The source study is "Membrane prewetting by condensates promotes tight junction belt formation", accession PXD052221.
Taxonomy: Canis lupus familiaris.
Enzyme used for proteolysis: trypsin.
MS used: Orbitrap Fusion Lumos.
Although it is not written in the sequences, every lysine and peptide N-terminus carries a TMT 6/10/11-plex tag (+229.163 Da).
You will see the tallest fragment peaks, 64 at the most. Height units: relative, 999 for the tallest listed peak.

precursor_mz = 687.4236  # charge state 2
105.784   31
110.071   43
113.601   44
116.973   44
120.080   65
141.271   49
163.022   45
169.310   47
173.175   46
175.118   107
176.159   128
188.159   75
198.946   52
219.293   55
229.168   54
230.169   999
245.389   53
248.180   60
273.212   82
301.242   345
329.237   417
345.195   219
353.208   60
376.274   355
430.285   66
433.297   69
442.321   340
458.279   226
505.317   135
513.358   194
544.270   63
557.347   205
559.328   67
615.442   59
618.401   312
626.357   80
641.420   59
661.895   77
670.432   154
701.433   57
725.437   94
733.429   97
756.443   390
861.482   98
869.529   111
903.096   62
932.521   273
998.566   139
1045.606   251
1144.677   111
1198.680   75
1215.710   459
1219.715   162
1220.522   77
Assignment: VLAQDLEK
Assignment confidence: 99%
Mods: only the fixed ones | Chemical formula: C56[13C]8H110N12[15N]2O18 | Precursor error: -0.4 ppm | Intensity explained: 56% | Backbone bonds with an ion: 7 of 7 | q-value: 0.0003 | Taxon: Canis lupus | Neutral mass: 1372.833 Da | Stretches of unproven order: none
What each peak is: 230.169 tag ion, 301.242 a1, 329.237 b1, 376.274 y1, 442.321 b2, 505.317 y2, 513.358 b3, 618.401 y3, 641.420 b4, 733.429 y4, 756.443 b5, 861.482 y5, 869.529 b6, 932.521 y6, 998.566 b7, 1045.606 y7